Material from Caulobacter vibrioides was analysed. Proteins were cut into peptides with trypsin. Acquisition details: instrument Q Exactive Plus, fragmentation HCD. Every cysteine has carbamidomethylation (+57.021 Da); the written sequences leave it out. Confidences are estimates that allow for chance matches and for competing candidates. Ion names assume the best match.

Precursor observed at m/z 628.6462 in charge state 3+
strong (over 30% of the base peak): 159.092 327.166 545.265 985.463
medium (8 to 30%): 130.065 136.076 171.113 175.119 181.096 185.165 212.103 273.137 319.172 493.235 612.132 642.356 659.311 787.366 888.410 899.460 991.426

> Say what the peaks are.
y1+ at 175.12; y3+ at 319.17; y5+ at 545.27; y5++ at 273.14; y6+ at 659.31; y7+ at 787.37; y8+ at 888.41; y9+ at 985.46; y9++ at 493.24; b6+ at 642.36; b8+ at 899.46; internal NP at 212.10; internal PTQ at 327.17; imm W at 159.09

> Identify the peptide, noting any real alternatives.
DGKVEIWAPTQNPESGR
Estimated probability: 0.99
Also possible: none found